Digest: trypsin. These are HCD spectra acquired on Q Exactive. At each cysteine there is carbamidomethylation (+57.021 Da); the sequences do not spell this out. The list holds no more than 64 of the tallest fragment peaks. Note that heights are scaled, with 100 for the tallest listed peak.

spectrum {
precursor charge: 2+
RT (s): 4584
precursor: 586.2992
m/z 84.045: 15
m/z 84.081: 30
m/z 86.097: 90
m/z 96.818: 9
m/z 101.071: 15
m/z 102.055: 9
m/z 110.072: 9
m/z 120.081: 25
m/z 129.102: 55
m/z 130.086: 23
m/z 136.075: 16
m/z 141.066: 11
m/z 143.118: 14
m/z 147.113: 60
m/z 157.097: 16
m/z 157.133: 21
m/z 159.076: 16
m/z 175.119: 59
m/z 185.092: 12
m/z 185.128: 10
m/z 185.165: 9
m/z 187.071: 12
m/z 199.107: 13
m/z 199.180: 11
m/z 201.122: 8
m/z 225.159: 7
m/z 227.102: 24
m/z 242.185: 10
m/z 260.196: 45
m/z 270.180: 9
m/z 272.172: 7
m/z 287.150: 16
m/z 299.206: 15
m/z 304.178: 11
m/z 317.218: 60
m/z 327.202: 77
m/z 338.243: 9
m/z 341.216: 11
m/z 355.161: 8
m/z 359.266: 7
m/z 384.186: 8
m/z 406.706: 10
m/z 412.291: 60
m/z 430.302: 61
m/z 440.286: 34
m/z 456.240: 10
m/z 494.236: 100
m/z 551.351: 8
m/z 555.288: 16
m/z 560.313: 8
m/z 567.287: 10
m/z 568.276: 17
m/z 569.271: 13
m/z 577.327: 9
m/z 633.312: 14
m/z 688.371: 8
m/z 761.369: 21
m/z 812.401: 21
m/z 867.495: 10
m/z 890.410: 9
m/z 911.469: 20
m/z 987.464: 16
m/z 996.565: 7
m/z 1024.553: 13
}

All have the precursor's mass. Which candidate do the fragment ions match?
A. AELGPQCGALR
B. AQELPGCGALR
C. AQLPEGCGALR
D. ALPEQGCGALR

D (ALPEQGCGALR). Matches (b and y ions) = 1 for A, 2 for B, 2 for C and 7 for D.

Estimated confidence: 99%
Peak annotations:
* 84.045 = imm E-H2O
* 86.097 = imm L/I
* 101.071 = imm Q
* 102.055 = imm E
* 157.133 = a2
* 175.119 = y1
* 185.128 = b2
* 355.161 = PEQ internal
* 494.236 = y9++
* 633.312 = y6
* 761.369 = y7
* 890.410 = y8
* 987.464 = y9